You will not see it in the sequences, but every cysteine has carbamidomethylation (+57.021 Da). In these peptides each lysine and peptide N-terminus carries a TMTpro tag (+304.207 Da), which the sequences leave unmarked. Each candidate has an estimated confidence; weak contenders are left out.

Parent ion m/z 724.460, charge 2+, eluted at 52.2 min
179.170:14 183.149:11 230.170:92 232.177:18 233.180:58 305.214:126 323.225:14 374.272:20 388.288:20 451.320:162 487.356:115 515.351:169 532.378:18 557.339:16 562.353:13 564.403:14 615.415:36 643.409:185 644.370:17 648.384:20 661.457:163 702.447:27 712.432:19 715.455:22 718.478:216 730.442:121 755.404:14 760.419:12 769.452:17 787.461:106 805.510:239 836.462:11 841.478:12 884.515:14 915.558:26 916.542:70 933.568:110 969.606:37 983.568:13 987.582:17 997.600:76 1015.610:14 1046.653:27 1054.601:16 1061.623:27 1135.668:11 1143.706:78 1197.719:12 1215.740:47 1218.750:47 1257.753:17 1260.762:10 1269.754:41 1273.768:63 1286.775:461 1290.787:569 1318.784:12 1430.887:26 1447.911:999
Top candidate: PIQSGPLK
Estimated probability: 99%
Alternatives: nothing close
Modified residues: only the fixed ones | Chemical formula: C54[13C]14H116N12[15N]4O17 | Calculated monoisotopic mass: 1446.9055 Da | Bonds covered: 7 of 7 | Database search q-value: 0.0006 | Organism: Rattus norvegicus | Residues the ladder does not order: none
Assignments:
451.320: y1
564.403: y2
661.457: y3
718.478: y4
805.510: y5
933.568: y6
1046.653: y7
515.351: b2
643.409: b3
730.442: b4
787.461: b5
884.515: b6
997.600: b7
915.558: y6-H2O
916.542: y6-NH3
712.432: b4-H2O
769.452: b5-H2O
374.272: a1
487.356: a2
615.415: a3
702.447: a4
969.606: a7
715.455: precursor-H2O++
1447.911: precursor
305.214: tag ion

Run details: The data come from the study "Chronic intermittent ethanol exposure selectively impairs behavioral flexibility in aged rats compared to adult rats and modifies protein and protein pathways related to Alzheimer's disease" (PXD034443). This one is from Rattus norvegicus. Recorded for this sample: material: hippocampus; time: aged (70 weeks old at start); tmt mix: ethanol gavage and water gavage rats; fraction: 13. The peptides come from proteins digested with trypsin. Acquired on Q Exactive HF.